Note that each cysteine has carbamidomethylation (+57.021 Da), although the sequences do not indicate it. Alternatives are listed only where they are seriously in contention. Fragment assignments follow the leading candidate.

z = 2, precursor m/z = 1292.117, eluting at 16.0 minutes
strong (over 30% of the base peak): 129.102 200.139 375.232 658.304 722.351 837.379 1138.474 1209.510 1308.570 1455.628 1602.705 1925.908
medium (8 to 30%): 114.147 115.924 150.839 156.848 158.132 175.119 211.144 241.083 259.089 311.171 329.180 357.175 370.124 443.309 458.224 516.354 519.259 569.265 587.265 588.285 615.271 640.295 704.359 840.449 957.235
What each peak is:
175.119: y1 +R
375.232: y3 +SL
722.351: y6 +MTD
837.379: y7 +D
1138.474: y10 +GED
1209.510: y11 +A
1308.570: y12 +V
1455.628: y13 +F
1602.705: y14 +F
1925.908: y17 +PLL
200.139: b2 +AK
329.180: b3 +E
458.224: b4 +E
587.265: b5 +E
658.304: b6 +A
311.171: b3-H2O
569.265: b5-H2O
640.295: b6-H2O
211.144: PL internal
357.175: VAGE internal
Putative peptide: AKEEEAPLLFFVAGEDDMTDSLR
Confidence: 0.99
Modified residues: none
Theoretical neutral mass: 2582.2210 Da
Explained intensity: 78%
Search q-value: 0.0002
Precursor neutral mass: 2582.219 Da
Residues whose order the peaks leave open: A1-K2, P7-L9, G14-D16, M18-D20, S21-L22

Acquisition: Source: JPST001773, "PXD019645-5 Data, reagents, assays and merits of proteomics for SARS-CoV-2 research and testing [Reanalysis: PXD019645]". The proteins underwent trypsin digestion. The peptides were measured on Orbitrap Fusion Lumos.